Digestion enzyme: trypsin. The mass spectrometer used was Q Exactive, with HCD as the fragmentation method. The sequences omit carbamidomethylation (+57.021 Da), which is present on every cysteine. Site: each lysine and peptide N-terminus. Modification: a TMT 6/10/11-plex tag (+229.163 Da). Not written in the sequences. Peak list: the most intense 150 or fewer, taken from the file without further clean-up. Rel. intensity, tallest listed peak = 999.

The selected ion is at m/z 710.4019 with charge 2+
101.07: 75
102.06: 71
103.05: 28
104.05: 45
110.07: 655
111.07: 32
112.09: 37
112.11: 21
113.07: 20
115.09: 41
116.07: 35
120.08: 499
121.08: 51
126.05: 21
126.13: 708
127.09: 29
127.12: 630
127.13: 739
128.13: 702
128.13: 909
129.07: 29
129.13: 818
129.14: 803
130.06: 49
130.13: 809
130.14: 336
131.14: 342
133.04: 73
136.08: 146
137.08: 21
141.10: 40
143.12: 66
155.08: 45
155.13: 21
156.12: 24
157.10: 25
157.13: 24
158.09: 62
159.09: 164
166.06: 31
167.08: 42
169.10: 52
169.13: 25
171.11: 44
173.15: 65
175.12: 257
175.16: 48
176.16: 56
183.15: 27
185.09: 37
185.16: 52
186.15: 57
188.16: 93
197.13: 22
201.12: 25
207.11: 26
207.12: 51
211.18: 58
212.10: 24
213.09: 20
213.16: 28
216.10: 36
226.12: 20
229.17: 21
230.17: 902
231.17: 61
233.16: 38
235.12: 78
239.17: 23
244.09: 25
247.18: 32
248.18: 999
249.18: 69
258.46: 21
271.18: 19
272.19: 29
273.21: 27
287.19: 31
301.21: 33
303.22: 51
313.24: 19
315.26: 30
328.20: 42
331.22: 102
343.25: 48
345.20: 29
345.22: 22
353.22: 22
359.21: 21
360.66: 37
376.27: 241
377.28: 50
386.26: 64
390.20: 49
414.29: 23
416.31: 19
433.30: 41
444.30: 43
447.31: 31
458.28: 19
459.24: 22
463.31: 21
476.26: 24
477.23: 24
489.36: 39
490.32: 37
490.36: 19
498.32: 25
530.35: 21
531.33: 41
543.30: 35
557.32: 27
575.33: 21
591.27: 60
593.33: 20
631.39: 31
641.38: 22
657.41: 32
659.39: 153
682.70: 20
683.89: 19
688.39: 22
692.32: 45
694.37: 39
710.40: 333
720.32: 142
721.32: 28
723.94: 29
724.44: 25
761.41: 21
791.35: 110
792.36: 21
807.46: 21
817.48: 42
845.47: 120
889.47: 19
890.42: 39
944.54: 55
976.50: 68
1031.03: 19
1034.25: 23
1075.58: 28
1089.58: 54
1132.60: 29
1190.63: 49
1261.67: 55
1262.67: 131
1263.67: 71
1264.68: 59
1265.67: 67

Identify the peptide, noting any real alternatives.
1. TLSQWVMGIR (high)

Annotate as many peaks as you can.
175.12 y1 | 345.22 y3 | 476.26 y4 | 575.33 y5 | 761.41 y6 | 889.47 y7 | 976.50 y8 | 1089.58 y9 | 331.22 b1 | 444.30 b2 | 531.33 b3 | 659.39 b4 | 845.47 b5 | 944.54 b6 | 1075.58 b7 | 1132.60 b8 | 158.09 y1-NH3 | 271.18 y2-NH3 | 328.20 y3-NH3 | 459.24 y4-NH3 | 641.38 b4-H2O | 303.22 a1 | 416.31 a2 | 631.39 a4 | 817.48 a5 | 710.40 p^2 | 101.07 Q immonium | 104.05 M immonium | 112.09 R-NH3 immonium | 159.09 W immonium | 230.17 cleaved tag | 126.13 reporter ion | 127.12 reporter ion | 127.13 reporter ion | 128.13 reporter ion | 128.13 reporter ion | 129.13 reporter ion | 129.14 reporter ion | 130.13 reporter ion | 130.14 reporter ion | 131.14 reporter ion | 231.17 cleaved tag+i

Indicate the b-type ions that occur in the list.
b1, b2, b3, b4, b5, b6, b7 and b8.

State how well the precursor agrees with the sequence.
The theoretical m/z is 710.4026, which gives an error of -1.0 ppm.

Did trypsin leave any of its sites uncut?
Count: 0.